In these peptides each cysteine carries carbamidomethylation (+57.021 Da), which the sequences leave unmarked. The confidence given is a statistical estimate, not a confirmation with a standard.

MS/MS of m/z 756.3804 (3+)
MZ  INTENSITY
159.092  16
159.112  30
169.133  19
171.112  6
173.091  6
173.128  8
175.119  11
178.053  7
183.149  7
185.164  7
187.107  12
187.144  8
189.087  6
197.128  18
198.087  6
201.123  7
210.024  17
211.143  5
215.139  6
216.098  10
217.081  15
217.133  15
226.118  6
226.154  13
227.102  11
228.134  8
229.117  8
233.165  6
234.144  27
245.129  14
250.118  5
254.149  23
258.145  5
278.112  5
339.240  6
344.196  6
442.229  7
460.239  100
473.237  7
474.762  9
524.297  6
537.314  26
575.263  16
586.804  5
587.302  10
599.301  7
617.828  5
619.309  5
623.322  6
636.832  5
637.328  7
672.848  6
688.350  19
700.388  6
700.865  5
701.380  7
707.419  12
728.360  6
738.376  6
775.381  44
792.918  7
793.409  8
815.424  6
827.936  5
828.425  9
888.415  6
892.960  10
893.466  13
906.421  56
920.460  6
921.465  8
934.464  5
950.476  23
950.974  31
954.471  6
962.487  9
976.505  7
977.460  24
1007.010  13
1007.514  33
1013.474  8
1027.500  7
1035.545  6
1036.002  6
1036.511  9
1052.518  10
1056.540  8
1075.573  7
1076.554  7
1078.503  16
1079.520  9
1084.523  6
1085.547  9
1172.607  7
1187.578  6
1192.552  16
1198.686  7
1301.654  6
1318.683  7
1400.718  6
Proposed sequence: VPFLDKDFINTAMSLDPESK, confident, 99%
Modified residues: none; Elemental formula: C102H159N23O33S; Share of listed intensity explained: 49%; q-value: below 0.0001; Precursor neutral mass: 2266.119 Da
Assigned peaks: y2 (234.144), y4 (460.239), y5 (575.263), y6 (688.350), y7 (775.381), y8 (906.421), y9 (977.460), y10 (1078.503), y11 (1192.552), y18^2+ (1036.002), y19^2+ (1084.523), b2 (197.128), b3 (344.196), b7 (815.424), b8 (962.487), b9 (1075.573), y3-H2O^2+ (173.091), y4-H2O (442.229), y8-H2O (888.415), y18-NH3^2+ (1027.500), b8-NH3^2+ (473.237), b10-NH3 (1172.607), b10-NH3^2+ (586.804), b11-H2O^2+ (636.832), b11-NH3^2+ (637.328), b12-NH3^2+ (672.848), a2 (169.133), internal SL-CO (173.128), internal ES-CO (189.087), internal NT-H2O (198.087), internal SL (201.123), internal NT (216.098), internal ES (217.081), internal PF-CO (217.133), internal PE (227.102), internal IN (228.134), internal LD (229.117), internal PF (245.129), y18^2+ isotope (1036.511)

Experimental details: The biological material was derived from Arabidopsis thaliana. GFP-AGO1 was immunoprecipitated from Arabidopsis seedlings after 1 h heat stress at 37°C and its interacting proteins were identified by mass spectrometry. Enrichment was measured against Col-0 and GFP-only control IPs. Sample conditions: material: seedlings, GFP immunoprecipitate. Digestion protease: trypsin. These spectra were measured on Q Exactive Plus.